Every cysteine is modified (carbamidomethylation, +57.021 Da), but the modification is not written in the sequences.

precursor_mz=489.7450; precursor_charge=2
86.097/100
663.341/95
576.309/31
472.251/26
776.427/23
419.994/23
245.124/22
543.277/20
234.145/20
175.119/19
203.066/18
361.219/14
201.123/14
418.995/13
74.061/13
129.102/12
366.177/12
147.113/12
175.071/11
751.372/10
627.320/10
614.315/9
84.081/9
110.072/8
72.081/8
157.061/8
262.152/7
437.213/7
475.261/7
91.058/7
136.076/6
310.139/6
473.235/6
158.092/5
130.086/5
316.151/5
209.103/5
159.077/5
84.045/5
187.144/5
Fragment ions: {"175.119": "y1 +R", "262.152": "y2 +S", "361.219": "y3 +V", "475.261": "y4 +N", "576.309": "y5 +T", "663.341": "y6 +S", "776.427": "y7 +I", "203.066": "b2 +SD", "316.151": "b3 +I", "158.092": "y1-NH3", "245.124": "y2-NH3", "175.071": "a2", "201.123": "internal IS", "72.081": "imm(V)", "74.061": "imm(T)", "86.097": "imm(L/I)"}
Suggested sequence: SDISTNVSR
Probability correct: 0.99
Precursor error: -2.4 ppm | Intensity explained: 61% | Cleavages seen: 7 of 8 | Neutral mass: 977.475 Da

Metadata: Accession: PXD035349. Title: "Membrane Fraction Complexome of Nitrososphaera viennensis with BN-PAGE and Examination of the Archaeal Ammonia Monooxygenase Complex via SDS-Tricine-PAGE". Sample organism: Nitrososphaera viennensis EN76. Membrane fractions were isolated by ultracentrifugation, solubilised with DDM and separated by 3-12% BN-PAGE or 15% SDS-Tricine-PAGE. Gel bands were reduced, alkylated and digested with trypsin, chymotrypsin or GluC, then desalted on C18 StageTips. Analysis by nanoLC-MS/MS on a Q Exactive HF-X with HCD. Sample details: strain: EN76; material: membrane fraction; medium: freshwater medium with ammonium chloride and pyruvate; setting: continuous bioreactor culture; extract: n-dodecyl-beta-D-maltoside solubilised membrane proteins, gel bands. Protease: trypsin. Charge deconvolution was applied to those fragments whose charge was readable.